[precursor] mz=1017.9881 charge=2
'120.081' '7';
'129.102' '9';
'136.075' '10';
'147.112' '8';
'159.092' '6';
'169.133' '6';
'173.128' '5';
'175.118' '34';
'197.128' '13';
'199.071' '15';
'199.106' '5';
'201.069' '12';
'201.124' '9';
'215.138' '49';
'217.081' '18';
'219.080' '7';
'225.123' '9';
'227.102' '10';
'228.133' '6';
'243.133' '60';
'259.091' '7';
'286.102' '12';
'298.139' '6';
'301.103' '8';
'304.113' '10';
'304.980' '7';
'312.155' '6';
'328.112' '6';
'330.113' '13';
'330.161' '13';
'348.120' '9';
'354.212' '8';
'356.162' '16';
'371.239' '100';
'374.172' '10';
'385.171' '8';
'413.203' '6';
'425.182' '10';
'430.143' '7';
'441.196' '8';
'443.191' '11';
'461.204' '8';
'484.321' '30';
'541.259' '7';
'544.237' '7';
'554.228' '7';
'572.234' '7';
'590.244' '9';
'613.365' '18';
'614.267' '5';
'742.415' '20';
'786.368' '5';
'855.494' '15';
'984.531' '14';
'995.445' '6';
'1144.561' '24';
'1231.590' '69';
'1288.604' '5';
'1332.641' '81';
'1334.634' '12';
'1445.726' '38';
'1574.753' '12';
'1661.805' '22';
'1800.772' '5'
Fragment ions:
- y3, 371.239
- y11, 1332.641
- y10, 1231.590
- b2, 243.133
- a2, 215.138
- y12, 1445.726
- y1, 175.118
- y4, 484.321
- y9, 1144.561
- y14, 1661.805
- y6, 742.415
- y5, 613.365
- SE internal, 217.081
- b3-H2O, 356.162
- y7, 855.494
- SE-H2O internal, 199.071
- y8, 984.531
- MSE-H2O internal, 330.113
- PV internal, 197.128
- y13, 1574.753
- MS-H2O internal, 201.069
- b4-H2O, 443.191
- b3, 374.172
- b5, 590.244
- MSE internal, 348.120
- b2-H2O, 225.123
- b4, 461.204
- y3-NH3, 354.212
- EE internal, 259.091
- b5-H2O, 572.234
- MS internal, 219.080
- PV-CO internal, 169.133
- b7-H2O, 786.368
Putative IDs:
- ELMSELTSC[+57.0215]ELEEIPVR (99%)
Error: -1.6 ppm
Matched intensity: 77%
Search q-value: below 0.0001
Protein: Synaptonemal complex protein 2 (Sycp2, Q9CUU3)
Location: 756-772
Protein's organism: Mus musculus

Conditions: In terms of species, the sample is from Mus musculus. Conditions of this sample: material: male germ cells; fraction: fraction 1. Digestion was done with trypsin. Peptides were fragmented with HCD and the spectra were recorded on Q Exactive HF.